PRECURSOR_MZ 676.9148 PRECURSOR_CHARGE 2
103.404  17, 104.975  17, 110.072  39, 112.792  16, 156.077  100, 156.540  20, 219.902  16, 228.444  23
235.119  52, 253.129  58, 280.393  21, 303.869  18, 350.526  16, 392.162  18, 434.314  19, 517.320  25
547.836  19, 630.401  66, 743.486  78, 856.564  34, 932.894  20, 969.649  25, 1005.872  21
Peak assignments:
156.08 y1
743.49 b5
630.40 b4
253.13 y2
235.12 y2-H2O
110.07 H immonium
856.56 b6
517.32 b3
969.65 b7
Likeliest peptide: (tmt)-LSSLIIIMPH
Confidence: very strong, 99%
Could also be: none
Error: +3.7 ppm; Explained intensity: 65%; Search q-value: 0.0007; Observed mass: 1351.815 Da; Stretches of unproven order: L1-S3

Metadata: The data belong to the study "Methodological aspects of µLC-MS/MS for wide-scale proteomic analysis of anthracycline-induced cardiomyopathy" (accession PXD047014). The specimen is from Oryctolagus cuniculus. Recorded for this sample: strain: New Zealand White; material: left ventricular myocardium; tmt channels: daunorubicin-treated and saline control, 3 animals each. Protein digestion was performed with trypsin. Instrument used: Q Exactive. Fragmentation used: HCD.